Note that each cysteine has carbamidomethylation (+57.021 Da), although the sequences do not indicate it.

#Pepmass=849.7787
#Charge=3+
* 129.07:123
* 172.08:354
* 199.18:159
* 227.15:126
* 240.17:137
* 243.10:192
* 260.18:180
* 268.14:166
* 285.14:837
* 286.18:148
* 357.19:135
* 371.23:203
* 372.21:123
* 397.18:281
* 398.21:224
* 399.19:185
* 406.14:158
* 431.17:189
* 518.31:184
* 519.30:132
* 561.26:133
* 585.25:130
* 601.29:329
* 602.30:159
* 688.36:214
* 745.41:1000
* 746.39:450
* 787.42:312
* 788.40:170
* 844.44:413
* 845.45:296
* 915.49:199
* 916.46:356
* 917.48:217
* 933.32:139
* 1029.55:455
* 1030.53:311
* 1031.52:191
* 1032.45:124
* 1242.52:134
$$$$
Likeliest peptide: NGILEYIEKDETINAVGGLEELK
Est. probability: 0.90
Alternatives: none
Modified residues: none
Monoisotopic mass: 2546.3116 Da
Mass error: +1.1 ppm
Cleavages seen: 9 of 22
Protein: Uncharacterized AAA domain-containing protein ycf46 (Tery_1047, Q117A5)
Organism: Trichodesmium erythraeum
Measured neutral mass: 2546.314 Da
Residues the ladder does not order: N1-G2, L4-I13, G18-L19, L22-K23
Explained peaks: y1-H2O 129.07 | b2 172.08 | y2-NH3 243.10 | y2 260.18 | b3-NH3 268.14 | b3 285.14 | y3-H2O 371.23 | y4 518.31 | y6 688.36 | y7 745.41 | y7 iso1 746.39 | y8 844.44 | y9 915.49 | y10 1029.55 | y10 iso1 1030.53

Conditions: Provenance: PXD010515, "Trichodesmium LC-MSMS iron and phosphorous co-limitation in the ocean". The biological material was derived from Trichodesmium erythraeum IMS101. Experimental condition: strain: IMS101. Protein cleavage by trypsin. The measurements were made on Orbitrap Fusion. Fragment masses are of low resolution, good to about 0.5 m/z.